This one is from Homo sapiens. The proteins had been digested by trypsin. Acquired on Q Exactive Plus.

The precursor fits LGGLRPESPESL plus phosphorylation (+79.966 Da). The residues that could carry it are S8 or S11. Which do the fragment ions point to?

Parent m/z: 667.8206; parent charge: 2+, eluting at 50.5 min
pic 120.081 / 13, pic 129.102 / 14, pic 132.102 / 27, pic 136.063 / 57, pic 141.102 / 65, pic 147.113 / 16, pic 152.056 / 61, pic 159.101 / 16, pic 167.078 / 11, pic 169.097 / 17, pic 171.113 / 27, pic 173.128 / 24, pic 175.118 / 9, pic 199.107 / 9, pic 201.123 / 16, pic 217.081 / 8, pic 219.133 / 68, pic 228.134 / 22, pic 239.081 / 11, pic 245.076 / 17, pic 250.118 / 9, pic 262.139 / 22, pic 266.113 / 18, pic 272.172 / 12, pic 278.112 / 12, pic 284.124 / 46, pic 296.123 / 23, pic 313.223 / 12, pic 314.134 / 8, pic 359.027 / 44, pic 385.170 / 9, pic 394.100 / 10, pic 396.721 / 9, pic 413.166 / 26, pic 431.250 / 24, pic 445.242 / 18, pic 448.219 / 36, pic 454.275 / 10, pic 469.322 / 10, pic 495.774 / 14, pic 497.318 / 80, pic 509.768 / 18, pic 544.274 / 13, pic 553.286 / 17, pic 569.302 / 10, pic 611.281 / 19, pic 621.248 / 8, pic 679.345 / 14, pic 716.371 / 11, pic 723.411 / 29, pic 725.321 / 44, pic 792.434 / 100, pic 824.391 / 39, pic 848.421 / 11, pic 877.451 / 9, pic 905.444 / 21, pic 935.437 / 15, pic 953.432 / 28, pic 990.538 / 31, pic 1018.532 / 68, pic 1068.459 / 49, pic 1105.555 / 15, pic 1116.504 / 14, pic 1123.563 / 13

The site turns out to be S8: LGGLRPES[Phospho]PESL. Ion(s) y(2)+ at 219.133 and b(10)+ at 1116.504: match for S8, no match for S11.

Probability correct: 0.99
Identified fragments: 132.102 = y(1)+, 219.133 = y(2)+, 611.281 = y(11)++, 171.113 = b(2)+, 228.134 = b(3)+, 497.318 = b(5)+, 723.411 = b(7)+, 1116.504 = b(10)+, 201.123 = y(2)-H2O+, 1123.563 = y(11)-H3PO4+, 792.434 = b(8)-H3PO4+, 396.721 = b(8)-H3PO4++, 1018.532 = b(10)-H3PO4+, 509.768 = b(10)-H3PO4++, 1105.555 = b(11)-H3PO4+, 553.286 = b(11)-H3PO4++, 469.322 = a(5)+, 296.123 = int PES-H2O, 314.134 = int PES, 394.100 = int PES[Phospho]